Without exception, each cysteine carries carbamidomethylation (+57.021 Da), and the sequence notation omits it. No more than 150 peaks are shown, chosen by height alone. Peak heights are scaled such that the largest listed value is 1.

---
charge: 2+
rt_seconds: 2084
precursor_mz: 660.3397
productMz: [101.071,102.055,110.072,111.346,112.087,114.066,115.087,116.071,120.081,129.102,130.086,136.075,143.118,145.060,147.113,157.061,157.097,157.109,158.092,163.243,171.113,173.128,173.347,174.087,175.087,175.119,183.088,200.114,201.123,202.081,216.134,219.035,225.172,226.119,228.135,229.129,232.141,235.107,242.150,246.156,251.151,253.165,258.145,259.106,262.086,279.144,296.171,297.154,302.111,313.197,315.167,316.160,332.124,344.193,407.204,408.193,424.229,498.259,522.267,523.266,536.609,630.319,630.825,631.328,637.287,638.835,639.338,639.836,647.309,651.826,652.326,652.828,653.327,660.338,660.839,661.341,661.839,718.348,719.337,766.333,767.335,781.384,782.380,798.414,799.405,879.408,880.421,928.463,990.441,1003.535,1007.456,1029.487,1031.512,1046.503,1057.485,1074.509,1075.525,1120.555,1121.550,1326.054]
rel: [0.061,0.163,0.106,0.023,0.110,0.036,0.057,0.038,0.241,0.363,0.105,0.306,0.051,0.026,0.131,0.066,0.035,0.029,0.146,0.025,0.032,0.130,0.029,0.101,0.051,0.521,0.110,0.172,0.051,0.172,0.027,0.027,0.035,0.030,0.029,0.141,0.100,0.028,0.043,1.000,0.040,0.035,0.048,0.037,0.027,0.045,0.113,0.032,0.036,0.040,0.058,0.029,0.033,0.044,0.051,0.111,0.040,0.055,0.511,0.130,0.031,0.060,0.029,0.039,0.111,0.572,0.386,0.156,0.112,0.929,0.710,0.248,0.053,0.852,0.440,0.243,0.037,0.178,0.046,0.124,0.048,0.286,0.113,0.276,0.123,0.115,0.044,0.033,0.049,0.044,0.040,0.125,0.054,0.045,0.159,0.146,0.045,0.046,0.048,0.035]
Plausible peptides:
* [Carbamyl]-RLQIEDFEAR	99%
Calculated monoisotopic mass: 1318.6630 Da | Mass error: +1.4 ppm | Bond coverage: 8 of 9 | Protein's organism: Homo sapiens | Precursor neutral mass: 1318.665 Da | Stretches of unproven order: F7-E8
Labelled peaks: y1+ 175.119, y2+ 246.156, y4+ 522.267, y5+ 637.287, y6+ 766.333, y7+ 879.408, y9+ 1120.555, b1+ 200.114, b2+ 313.197, b6+ 798.414, b8+ 1074.509, y1-H2O+ 157.109, y1-NH3+ 158.092, y2-NH3+ 229.129, y8-NH3+ 990.441, b2-NH3+ 296.171, b3-NH3+ 424.229, b6-NH3+ 781.384, b7-NH3+ 928.463, b8-NH3+ 1057.485, p-NH3++ 651.826, p++ 660.338, internal LQ 242.150, imm(Q) 101.071, imm(E) 102.055, imm(R-NH3) 112.087, imm(F) 120.081, y4+ 13C 523.266, p-NH3++ 13C 652.326, p-NH3++ 13C2 652.828, p-NH3++ 13C3 653.327, p++ 13C 660.839, p++ 13C2 661.341, p++ 13C3 661.839, y6+ 13C 767.335, b6-NH3+ 13C 782.380, y9+ 13C 1121.550

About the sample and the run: In terms of species, the sample is from Homo sapiens. Sample conditions: material: lung tissue; clinical group: lung squamous cell carcinoma tumor; method: label-free LC-MS/MS, Q Exactive, basic reversed-phase fractionation; fraction: bRPLC fraction 07. Protein digestion was performed with trypsin. The technique used to fragment the peptides was HCD.